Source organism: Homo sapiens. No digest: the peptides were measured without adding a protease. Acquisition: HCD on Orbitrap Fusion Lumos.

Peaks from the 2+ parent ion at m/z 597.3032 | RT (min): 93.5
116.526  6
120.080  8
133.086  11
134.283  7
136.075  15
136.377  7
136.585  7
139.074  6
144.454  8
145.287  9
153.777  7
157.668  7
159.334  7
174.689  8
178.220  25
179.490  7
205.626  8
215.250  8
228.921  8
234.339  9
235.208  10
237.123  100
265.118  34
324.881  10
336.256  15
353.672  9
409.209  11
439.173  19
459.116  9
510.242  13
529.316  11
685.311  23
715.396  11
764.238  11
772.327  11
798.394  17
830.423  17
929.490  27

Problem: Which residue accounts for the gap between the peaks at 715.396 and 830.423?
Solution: For a gap of 115.027, the match is aspartate (D), with residue mass 115.027.

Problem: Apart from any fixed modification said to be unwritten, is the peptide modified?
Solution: None to report.

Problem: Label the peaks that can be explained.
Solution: y4 = 529.316 | y5 = 715.396 | y6 = 830.423 | y7 = 929.490 | b2 = 265.118 | a2 = 237.123 | internal DWH = 439.173 | imm F = 120.080 | imm Y = 136.075

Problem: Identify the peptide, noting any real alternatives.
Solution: TYVDWHFLL
How sure: 99%

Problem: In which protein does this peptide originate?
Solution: Amine oxidase [copper-containing] 3 (AOC3, Q16853), residues 409 to 417.

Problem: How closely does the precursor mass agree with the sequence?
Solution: The deviation from the calculated m/z of 597.3031 is +0.1 ppm.